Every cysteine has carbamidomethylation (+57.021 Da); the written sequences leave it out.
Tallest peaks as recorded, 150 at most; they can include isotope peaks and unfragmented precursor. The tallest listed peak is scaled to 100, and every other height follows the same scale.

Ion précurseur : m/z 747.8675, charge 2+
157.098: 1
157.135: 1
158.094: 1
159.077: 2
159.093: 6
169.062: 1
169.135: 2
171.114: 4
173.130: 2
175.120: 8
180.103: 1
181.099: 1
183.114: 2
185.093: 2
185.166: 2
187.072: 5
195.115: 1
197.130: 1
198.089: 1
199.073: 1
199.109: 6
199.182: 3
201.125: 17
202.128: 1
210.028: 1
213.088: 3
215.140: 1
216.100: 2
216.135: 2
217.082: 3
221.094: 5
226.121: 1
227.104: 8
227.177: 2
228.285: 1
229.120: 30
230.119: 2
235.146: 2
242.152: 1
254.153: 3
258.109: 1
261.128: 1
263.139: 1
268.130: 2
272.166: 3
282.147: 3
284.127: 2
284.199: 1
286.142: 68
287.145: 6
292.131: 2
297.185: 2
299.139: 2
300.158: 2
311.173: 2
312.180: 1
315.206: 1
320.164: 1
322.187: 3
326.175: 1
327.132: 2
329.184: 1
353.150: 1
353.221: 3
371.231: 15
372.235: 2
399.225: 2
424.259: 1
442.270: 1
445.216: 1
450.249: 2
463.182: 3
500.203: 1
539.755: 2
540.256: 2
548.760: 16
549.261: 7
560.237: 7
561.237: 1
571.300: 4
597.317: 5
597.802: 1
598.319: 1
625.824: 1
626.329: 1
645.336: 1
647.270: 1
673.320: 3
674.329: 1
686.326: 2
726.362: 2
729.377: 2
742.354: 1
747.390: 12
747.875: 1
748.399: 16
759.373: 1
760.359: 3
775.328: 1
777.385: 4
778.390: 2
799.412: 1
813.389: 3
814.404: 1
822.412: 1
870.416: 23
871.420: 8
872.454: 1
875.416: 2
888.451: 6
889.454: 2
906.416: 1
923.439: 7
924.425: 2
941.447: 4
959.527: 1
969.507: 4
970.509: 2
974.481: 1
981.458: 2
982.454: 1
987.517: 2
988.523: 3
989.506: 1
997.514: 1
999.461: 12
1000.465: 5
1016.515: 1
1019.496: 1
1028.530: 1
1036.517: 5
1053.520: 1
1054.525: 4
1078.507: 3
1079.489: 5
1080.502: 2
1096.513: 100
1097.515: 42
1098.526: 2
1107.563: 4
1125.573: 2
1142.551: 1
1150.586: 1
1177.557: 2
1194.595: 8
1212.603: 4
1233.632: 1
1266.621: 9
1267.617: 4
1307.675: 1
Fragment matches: 175.120 y1 +R; 322.187 y2 +F; 450.249 y3 +Q; 597.317 y4 +F; 726.362 y5 +E; 813.389 y6 +S; 870.416 y7 +G; 999.461 y8 +E; 1096.513 y9 +P; 548.760 y9(2+); 1266.621 y11 +GL; 229.120 b2 +VE; 286.142 b3 +G; 399.225 b4 +L; 158.094 y1-NH3; 981.458 y8-H2O; 1078.507 y9-H2O; 1079.489 y9-NH3; 539.755 y9-H2O(2+); 268.130 b3-H2O; 201.125 a2; 371.231 a4; 159.077 internal-EG-CO; 169.062 internal-EG-H2O; 171.114 internal-GL; 187.072 internal-EG; 199.073 internal-SE-H2O; 199.109 internal-PE-CO; 217.082 internal-SE; 227.104 internal-PE; 282.147 internal-EGL-H2O; 284.127 internal-PEG; 300.158 internal-EGL; 500.203 internal-PEGSE; 647.270 internal-PEGSEF; 202.128 a2 M+1; 287.145 b3 M+1; 372.235 a4 M+1; 540.256 y9-H2O(2+) M+1; 549.261 y9(2+) M+1; 598.319 y4 M+1; 871.420 y7 M+1; 982.454 y8-H2O M+1; 1000.465 y8 M+1; 1097.515 y9 M+1; 1098.526 y9 M+2; 1267.617 y11 M+1
Likeliest peptide: VEGLPEGSEFQFR (99%)
Modifications: none | Chemical formula: C67H99N17O22 | Theoretical neutral mass: 1493.7151 Da | Mass error: +3.6 ppm | Intensity explained: 66% | Cleavages seen: 11 of 12 | Species: Bombyx mori | Precursor neutral mass: 1493.720 Da | Residues whose order the peaks leave open: V1-E2

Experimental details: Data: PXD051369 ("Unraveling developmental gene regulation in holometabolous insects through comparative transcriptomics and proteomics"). The sample comes from Bombyx mori. Sample details: material: whole animal; time: egg, freshly laid (white); stage: egg. The protease used was trypsin. The fragmentation method was HCD, and the measurements were made on Orbitrap Exploris 480.